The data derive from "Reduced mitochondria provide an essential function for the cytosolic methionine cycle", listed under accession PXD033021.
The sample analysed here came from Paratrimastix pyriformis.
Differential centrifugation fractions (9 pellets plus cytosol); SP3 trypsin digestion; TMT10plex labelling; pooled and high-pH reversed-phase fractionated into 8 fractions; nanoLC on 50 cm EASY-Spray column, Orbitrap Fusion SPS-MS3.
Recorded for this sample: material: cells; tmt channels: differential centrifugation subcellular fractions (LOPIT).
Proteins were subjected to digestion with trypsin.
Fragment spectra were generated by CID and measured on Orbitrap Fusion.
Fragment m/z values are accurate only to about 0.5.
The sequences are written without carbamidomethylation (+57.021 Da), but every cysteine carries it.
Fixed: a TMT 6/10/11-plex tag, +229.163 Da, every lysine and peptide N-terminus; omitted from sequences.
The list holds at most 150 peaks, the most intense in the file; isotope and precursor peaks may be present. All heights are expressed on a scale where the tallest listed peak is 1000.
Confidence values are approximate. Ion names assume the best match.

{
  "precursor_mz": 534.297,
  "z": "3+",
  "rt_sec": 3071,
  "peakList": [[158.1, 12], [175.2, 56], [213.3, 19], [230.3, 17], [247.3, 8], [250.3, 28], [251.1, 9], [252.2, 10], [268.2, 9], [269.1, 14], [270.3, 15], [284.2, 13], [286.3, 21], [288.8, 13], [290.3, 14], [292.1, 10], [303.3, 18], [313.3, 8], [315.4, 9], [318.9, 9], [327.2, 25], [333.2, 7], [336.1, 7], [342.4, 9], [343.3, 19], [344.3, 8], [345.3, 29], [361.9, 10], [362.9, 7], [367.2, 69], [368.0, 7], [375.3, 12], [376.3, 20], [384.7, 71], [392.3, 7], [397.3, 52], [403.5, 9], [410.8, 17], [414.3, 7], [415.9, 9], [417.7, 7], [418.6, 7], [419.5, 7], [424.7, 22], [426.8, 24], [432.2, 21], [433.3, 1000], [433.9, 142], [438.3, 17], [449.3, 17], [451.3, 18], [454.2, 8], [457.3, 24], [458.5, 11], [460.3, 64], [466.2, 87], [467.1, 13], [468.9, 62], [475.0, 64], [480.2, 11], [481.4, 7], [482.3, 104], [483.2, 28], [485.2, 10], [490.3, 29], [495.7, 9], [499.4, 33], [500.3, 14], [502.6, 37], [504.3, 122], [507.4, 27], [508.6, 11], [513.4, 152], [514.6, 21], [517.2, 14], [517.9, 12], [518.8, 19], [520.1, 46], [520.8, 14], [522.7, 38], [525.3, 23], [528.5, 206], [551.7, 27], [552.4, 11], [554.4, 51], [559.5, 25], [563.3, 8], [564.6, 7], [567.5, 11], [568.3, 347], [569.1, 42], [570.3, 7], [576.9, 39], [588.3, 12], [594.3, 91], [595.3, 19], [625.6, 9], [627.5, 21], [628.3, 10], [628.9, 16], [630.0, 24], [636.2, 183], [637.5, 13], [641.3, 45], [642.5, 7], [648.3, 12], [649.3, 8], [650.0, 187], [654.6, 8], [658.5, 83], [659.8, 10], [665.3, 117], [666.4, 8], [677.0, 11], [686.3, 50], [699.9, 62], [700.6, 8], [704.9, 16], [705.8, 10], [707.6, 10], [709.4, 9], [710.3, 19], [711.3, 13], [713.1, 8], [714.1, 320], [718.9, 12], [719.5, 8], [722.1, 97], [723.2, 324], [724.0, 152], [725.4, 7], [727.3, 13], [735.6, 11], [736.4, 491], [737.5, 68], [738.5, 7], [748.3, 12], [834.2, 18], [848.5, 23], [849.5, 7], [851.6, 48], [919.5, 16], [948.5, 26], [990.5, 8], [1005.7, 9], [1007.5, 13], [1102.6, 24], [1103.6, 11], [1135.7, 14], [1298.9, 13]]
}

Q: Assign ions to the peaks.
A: 175.2 y1 +R | 466.2 y3 +YQ | 594.3 y4 +Q | 665.3 y5 +A | 736.4 y6 +A | 948.5 y8 +PD | 475.0 y8(2+) | 1102.6 y10 +PG | 551.7 y10(2+) | 630.0 y11(2+) +R | 499.4 b2 +IR | 250.3 b2(2+) | 327.2 b4(2+) +PG | 433.3 b6(2+) +PD | 468.9 b7(2+) +A | 504.3 b8(2+) +A | 650.0 b10(2+) +QY | 714.1 b11(2+) +Q | 482.3 b2-NH3 | 636.2 b4-NH3 | 568.3 b9(2+) or a3 | 528.5 precursor-H2O(3+) | 467.1 y3 13C | 483.2 b2-NH3 13C | 500.3 b2 13C | 595.3 y4 13C | 666.4 y5 13C | 737.5 y6 13C | 1103.6 y10 13C

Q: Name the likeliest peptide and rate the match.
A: IRPGPDAAQYQR
ID confidence: near certain